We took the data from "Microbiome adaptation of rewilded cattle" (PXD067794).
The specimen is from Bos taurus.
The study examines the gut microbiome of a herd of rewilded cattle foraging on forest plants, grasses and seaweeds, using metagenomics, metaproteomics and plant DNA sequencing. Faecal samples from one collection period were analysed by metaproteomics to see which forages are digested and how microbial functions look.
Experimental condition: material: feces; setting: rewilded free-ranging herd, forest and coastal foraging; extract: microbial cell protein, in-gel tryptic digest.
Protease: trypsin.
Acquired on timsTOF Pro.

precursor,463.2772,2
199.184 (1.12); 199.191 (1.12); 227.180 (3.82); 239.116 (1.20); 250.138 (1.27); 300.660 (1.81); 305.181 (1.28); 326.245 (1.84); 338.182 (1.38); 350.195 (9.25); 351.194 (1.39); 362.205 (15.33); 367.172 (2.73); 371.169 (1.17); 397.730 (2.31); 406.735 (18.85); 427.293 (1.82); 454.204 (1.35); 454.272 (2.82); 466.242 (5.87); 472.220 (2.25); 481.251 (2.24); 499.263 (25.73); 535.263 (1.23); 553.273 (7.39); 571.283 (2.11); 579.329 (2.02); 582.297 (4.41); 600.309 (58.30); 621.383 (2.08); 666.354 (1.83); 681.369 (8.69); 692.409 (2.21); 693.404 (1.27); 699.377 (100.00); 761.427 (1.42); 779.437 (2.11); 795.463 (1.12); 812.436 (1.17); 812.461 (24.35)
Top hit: LLVTHGASK, probability 0.99
Formula: C41H72N12O12
Precursor error: +0.6 ppm
Explained intensity: 91%
Backbone bonds with an ion: 8 of 8
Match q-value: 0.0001
From protein: Fc gamma binding protein (FCGBP, A0AAA9SGY6)
Organism: Bos taurus
Precursor neutral mass: 924.540 Da
Residues whose order the peaks leave open: none
Peak identities:
mz,ion
699.377,y7
600.309,y6
499.263,y5
812.461,y8
406.735,y8++
362.205,y4
350.195,y7++
681.369,y7-H2O
582.297,y6-H2O
227.180,b2
454.272,prec-H2O++
367.172,int(THGA)
397.730,y8-H2O++
481.251,y5-H2O
692.409,b7
779.437,b8
621.383,b6
326.245,b3
427.293,b4
300.660,y6++
761.427,b8-H2O
338.182,int(VTH)
305.181,y3
250.138,y5++
239.116,int(TH)
199.184,a2